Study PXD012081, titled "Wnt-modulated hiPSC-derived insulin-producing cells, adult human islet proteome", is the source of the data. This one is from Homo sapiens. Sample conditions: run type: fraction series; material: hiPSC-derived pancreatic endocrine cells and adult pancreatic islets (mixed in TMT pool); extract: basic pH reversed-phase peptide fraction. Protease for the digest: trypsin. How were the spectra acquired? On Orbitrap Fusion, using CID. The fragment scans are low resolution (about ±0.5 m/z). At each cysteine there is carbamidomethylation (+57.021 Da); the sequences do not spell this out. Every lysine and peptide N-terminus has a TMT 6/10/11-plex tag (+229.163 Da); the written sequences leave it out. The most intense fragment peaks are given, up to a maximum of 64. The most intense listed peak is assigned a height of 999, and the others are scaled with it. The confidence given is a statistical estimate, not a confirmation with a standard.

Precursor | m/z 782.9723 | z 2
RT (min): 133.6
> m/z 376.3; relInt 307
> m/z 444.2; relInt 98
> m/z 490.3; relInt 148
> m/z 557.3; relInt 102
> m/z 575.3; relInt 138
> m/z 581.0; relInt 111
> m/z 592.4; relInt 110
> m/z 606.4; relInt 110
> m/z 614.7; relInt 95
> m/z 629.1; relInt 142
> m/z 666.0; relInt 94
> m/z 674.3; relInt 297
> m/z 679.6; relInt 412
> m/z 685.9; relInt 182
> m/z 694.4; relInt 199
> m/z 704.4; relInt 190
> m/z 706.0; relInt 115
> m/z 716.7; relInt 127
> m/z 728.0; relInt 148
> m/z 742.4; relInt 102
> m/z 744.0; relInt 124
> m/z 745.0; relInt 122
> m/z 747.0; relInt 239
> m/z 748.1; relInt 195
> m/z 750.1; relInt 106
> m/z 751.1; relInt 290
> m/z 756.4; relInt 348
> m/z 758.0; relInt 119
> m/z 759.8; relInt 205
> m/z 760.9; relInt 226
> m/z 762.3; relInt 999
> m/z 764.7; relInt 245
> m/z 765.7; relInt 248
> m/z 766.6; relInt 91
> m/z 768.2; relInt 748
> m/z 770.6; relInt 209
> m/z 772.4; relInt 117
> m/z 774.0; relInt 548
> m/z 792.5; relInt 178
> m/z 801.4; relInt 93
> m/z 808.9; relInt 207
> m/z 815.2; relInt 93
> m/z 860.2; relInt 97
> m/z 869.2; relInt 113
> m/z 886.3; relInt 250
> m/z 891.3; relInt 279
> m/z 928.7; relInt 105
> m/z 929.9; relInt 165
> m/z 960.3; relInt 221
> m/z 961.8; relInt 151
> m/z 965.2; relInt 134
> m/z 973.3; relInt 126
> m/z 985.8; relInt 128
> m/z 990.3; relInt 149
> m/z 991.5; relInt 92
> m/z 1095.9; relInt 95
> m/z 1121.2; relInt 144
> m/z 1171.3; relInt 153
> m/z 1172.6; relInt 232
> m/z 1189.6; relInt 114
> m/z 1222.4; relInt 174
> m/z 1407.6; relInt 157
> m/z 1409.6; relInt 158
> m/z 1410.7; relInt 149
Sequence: LTMVVLSSEK
How sure: 0.99
Formula: C64[13C]8H127N13[15N]2O20S | Error: -0.7 ppm | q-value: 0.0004 | Source protein: THO complex subunit 2 (THOC2, Q8NI27) | Species: Homo sapiens | Measured neutral mass: 1563.930 Da | Stretches of unproven order: L1-T2, S8-E9
Peak annotations:
376.3 → y1
592.4 → y3
679.6 → y4
792.5 → y5
891.3 → y6
444.2 → b2
575.3 → b3
674.3 → b4
886.3 → b6
1189.6 → b9
557.3 → b3-H2O
774.0 → parent-H2O++